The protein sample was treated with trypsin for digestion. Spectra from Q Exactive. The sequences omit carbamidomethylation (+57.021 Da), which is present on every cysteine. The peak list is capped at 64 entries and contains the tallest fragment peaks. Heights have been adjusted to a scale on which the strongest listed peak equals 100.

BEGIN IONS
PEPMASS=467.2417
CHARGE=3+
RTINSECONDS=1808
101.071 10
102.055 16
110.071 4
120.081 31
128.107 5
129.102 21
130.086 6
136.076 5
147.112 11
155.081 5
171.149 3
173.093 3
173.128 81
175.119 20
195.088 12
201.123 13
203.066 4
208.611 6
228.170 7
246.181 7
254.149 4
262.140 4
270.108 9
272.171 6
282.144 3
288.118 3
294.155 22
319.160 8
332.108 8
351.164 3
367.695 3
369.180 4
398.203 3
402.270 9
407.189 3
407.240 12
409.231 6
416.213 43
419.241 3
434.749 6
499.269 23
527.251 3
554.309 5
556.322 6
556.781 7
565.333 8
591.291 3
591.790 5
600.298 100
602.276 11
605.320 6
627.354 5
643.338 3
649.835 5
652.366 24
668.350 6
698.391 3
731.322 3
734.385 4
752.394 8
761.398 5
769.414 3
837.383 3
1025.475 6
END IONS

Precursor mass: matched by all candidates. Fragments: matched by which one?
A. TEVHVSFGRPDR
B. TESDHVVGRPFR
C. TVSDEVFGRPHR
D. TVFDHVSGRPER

TVSDEVFGRPHR, labeled C. For the b and y ions, the match counts are 2 for A, 3 for B, 10 for C and 4 for D.

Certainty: 99%
Matched peaks:
Imm-E: 102.055
Imm-H: 110.071
Imm-F: 120.081
a2: 173.128
y1: 175.119
b2: 201.123
internal-SD: 203.066
internal-SDE: 332.108
y3: 409.231
y7^2: 434.749
y8^2: 499.269
y9^2: 556.781
y4: 565.333
y10-H2O^2: 591.291
y10-NH3^2: 591.790
y10^2: 600.298
y5-NH3: 605.320
y11^2: 649.835
y6-NH3: 752.394
y6: 769.414
Looks chimeric with: GHVIFNEGEPGDK (3+, m/z 466.89): y1 147.112, b2 195.088, y2 262.140, b3 294.155, y3 319.160, b4 407.240, y4 416.213, b5 554.309, y6 602.276, b6 668.350, y7 731.322